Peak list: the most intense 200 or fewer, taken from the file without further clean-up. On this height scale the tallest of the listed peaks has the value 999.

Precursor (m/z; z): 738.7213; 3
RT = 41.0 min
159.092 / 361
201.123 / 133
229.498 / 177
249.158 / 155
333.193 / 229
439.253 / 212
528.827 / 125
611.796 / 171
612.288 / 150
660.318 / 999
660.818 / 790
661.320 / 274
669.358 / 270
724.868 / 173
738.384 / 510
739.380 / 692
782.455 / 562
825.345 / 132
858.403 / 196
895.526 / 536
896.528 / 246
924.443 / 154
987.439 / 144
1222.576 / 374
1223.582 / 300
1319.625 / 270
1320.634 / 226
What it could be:
* KTNPLDLLPPSNFSLDEWK	90%
PTMs: none
Calculated monoisotopic mass: 2213.1368 Da
Bonds covered: 5 of 18
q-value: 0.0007
Measured neutral mass: 2213.142 Da
Residues whose order the peaks leave open: K1-D6, P10-N12, F13-E17, W18-K19
Marked peaks:
159.09: Imm-W
201.12: int(SL)
333.19: y2
439.25: int(PLDL)
611.80: y10^2+
660.32: y11^2+
660.82: y11^2+ isotope
661.32: y11^2+ 2nd isotope
669.36: b6
895.53: b8
896.53: b8 isotope
924.44: y7
1222.58: y10
1223.58: y10 isotope
1319.63: y11
1320.63: y11 isotope

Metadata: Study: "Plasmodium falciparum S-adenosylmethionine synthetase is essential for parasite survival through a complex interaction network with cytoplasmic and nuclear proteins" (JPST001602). Conditions of this sample: organism: Plasmodium falciparum; strain: NF54; extract: streptavidin pull-down of biotinylated proteins; method: nanoLC-MS/MS Orbitrap Exploris 480 DDA positive mode. The protein sample was treated with trypsin for digestion. Fragmented using HCD.